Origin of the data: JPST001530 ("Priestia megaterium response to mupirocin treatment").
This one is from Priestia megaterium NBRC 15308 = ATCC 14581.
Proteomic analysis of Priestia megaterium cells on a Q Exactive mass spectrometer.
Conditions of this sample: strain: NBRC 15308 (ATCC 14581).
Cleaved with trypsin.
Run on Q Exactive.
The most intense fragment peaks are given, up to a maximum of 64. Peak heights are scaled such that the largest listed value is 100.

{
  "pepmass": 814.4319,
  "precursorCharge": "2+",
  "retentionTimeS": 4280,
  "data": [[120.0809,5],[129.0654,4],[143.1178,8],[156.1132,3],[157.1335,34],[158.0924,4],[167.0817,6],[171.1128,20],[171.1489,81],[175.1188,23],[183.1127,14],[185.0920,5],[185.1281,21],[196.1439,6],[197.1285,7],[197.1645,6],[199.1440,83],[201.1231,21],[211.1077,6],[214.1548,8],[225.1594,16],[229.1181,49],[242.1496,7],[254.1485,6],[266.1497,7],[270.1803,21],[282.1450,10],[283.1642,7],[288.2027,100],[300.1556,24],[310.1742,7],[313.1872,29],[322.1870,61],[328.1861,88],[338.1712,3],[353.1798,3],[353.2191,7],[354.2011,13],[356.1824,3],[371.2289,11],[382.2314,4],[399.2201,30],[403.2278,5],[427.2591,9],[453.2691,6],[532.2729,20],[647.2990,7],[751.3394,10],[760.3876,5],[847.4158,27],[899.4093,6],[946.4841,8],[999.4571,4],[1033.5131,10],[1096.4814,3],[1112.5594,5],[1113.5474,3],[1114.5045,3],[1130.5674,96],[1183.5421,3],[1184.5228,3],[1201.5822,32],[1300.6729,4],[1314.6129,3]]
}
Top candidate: VVEVAPSVSIDEDLR [0.99]
PTMs: none; Chemical formula: C70H118N18O26; Monoisotopic mass: 1626.8465 Da; Precursor mass error: +1.7 ppm; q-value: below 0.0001; From protein: Pyruvate carboxylase (pyc, A0A0B6AIT7); Position in protein: 245-259; Species: Priestia megaterium; Stretches of unproven order: none
Peaks accounted for: int VA-28 at 143.1178; y1-17 at 158.0924; int PS-18 at 167.0817; int VA at 171.1128; a2 at 171.1489; y1 at 175.1188; int SI-18 at 183.1127; int PS at 185.0920; b2 at 199.1440; int SI at 201.1231; int VE-18 at 211.1077; int VE at 229.1181; int EVA-18 at 282.1450; y2 at 288.2027; int EVA at 300.1556; b3-18 at 310.1742; b3 at 328.1861; y3 at 403.2278; b4 at 427.2591; y4 at 532.2729; y5 at 647.2990; y6 at 760.3876; y7 at 847.4158; y8 at 946.4841; y9 at 1033.5131; y10-18 at 1112.5594; y10-17 at 1113.5474; y10 at 1130.5674; y12 at 1300.6729